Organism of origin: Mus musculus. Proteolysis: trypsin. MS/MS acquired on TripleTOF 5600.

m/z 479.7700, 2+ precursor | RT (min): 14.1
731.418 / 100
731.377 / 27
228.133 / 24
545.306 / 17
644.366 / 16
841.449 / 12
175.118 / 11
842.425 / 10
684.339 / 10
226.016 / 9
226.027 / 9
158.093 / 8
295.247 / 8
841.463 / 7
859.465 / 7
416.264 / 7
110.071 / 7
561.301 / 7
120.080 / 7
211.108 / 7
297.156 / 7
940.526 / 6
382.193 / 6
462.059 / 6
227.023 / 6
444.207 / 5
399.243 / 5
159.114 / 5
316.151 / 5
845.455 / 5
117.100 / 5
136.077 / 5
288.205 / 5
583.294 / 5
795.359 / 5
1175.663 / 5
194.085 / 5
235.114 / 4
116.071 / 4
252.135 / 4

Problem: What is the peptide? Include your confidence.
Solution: VQSVEQIR
Estimated confidence: secure
Not ruled out: none close

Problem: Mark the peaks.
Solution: y6 731.418; b2 228.133; y4 545.306; y5 644.366; y7-18 841.449; y1 175.118; y7-17 842.425; y1-17 158.093; y7 859.465; y3 416.264; b2-17 211.108; b3-18 297.156; internal-QSVE 444.207; internal-SVE 316.151; y2 288.205

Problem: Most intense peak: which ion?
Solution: The signal at m/z 731.418 is annotated y6: the last 6 residues (SVEQIR), charge 1+.

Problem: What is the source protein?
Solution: C-terminal-binding protein 1 (Ctbp1, O88712), residues 156 to 163 (not unique: other genes encoding it, 1).